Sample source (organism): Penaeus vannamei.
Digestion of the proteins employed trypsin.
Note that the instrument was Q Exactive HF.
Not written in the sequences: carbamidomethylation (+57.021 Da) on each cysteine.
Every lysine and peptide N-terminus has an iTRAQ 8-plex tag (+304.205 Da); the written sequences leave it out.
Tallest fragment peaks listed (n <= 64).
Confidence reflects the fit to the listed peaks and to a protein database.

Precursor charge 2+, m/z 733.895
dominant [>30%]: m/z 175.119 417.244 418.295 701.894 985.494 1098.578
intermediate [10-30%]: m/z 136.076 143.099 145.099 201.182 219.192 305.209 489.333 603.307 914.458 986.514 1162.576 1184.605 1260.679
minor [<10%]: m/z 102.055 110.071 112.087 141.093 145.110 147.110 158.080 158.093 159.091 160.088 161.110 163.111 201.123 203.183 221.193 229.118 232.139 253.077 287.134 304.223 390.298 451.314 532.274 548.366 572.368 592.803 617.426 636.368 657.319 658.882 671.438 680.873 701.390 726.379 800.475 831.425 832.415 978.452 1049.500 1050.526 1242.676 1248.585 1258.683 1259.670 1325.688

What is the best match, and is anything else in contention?
LAM[Oxidation]VEADLER - high

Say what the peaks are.
175.119	y1 +R
417.244	y3 +LE
532.274	y4 +D
603.307	y5 +A
831.425	y7 +VE
978.452	y8 +M[Oxidation]
1049.500	y9 +A
418.295	b1 +L
489.333	b2 +A
636.368	b3 +M[Oxidation]
158.093	y1-NH3
287.134	y2-NH3
914.458	y8-CH4SO
985.494	y9-CH4SO
572.368	b3-CH4SO
671.438	b4-CH4SO
800.475	b5-CH4SO
390.298	a1
701.894	parent-CH4SO^2+
102.055	imm. E
112.087	imm. R-NH3

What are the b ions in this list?
b1, b2 and b3.